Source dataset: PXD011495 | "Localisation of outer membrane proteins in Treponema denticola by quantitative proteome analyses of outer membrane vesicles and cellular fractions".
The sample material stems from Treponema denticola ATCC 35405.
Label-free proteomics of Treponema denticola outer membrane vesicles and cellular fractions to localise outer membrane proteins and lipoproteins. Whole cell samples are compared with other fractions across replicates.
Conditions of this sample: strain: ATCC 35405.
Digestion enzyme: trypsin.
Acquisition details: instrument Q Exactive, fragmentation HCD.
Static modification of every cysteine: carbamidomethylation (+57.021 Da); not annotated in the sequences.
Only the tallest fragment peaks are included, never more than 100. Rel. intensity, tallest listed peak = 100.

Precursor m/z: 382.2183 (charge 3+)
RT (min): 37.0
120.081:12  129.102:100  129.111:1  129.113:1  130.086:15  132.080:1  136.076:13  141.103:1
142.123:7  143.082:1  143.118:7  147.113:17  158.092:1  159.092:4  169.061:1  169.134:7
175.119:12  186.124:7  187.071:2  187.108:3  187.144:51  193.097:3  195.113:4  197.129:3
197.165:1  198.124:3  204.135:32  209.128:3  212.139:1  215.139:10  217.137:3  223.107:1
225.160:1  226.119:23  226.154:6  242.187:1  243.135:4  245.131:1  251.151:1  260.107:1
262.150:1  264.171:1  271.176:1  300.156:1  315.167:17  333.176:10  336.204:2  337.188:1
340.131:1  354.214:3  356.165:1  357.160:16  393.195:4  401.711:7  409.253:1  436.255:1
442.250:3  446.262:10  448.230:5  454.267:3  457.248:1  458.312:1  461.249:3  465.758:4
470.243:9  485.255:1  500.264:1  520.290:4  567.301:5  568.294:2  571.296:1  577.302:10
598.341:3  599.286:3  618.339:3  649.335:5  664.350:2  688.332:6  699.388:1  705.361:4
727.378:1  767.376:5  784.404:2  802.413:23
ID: TIKPQMLEGK (confidence 0.99)
Mods: none | Formula: C50H89N13O15S | Theoretical neutral mass: 1143.6322 Da | Matched intensity: 74% | Bonds covered: 8 of 9 | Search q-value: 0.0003 | Source protein: 2,3-bisphosphoglycerate-dependent phosphoglycerate mutase (gpmA, Q73M14) | Position in protein: 165-174 | Species: Treponema denticola | Residues the ladder does not order: T1-I2
Identified fragments: 147.11 -> y1, 204.14 -> y2, 333.18 -> y3, 446.26 -> y4, 577.30 -> y5, 705.36 -> y6, 802.41 -> y7, 401.71 -> y7++, 465.76 -> y8++, 215.14 -> b2, 699.39 -> b6, 129.10 -> y1-H2O, 130.09 -> y1-NH3, 186.12 -> y2-H2O, 187.11 -> y2-NH3, 315.17 -> y3-H2O, 688.33 -> y6-NH3, 784.40 -> y7-H2O, 393.20 -> y7-NH3++, 457.25 -> y8-NH3++, 197.13 -> b2-H2O, 187.14 -> a2, 169.06 -> int EG-H2O, 187.07 -> int EG, 198.12 -> int PQ-CO, 217.14 -> int ML-CO, 226.12 -> int PQ, 226.15 -> int KP, 242.19 -> int IK, 243.14 -> int LE, 245.13 -> int ML, 260.11 -> int QM, 300.16 -> int LEG, 354.21 -> int KPQ, 357.16 -> int PQM, 470.24 -> int PQML, 485.26 -> int KPQM, 599.29 -> int PQMLE